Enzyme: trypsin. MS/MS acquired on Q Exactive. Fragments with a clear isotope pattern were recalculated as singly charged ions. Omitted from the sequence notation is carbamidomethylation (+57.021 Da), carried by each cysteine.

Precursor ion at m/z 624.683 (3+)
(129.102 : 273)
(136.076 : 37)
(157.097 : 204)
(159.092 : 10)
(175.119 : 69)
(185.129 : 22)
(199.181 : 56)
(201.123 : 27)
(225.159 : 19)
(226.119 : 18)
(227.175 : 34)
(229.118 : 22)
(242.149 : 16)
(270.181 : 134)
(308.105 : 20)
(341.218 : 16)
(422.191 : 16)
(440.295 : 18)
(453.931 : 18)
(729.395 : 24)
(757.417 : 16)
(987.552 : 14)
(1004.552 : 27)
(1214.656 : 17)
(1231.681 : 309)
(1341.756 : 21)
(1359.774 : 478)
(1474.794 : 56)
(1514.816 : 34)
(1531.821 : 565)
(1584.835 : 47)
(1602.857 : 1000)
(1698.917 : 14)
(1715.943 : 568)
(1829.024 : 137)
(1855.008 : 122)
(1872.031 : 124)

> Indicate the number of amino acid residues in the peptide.
Residue count: 16.

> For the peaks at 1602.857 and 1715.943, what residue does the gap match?
Subtraction gives 113.086, which matches the residue mass of leucine or isoleucine (L/I) (113.084).

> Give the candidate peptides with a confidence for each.
(carb)-ILAGDKPFITAEELRR
Confidence in the match: 0.85
Lower-ranked matches: none

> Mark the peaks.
{"129.102": "a1", "157.097": "b1", "175.119": "y1", "185.129": "LA internal", "242.149": "LAG internal", "270.181": "b2", "341.218": "b3", "729.395": "y12-17(2+)", "987.552": "y8", "1214.656": "y10-17", "1231.681": "y10", "1341.756": "y11-18", "1359.774": "y11", "1474.794": "y12", "1531.821": "y13", "1584.835": "y14-18", "1602.857": "y14", "1698.917": "y15-17", "1715.943": "y15", "1872.031": "prec"}

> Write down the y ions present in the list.
y1, y8, y10, y11, y12, y13, y14 and y15.

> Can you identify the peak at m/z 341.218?
m/z 341.218 is identified as b3, representing the first 3 residues (ILA), charge 1+.

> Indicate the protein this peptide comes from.
Alpha actinin (NEMVEDRAFT_v1g206855, A7S4X0), residues 839 to 854; number of other genes with the same peptide: 1.

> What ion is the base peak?
The peak at m/z 1602.857 is the ion y14, which here means the last 14 residues (AGDKPFITAEELRR), charge 1+.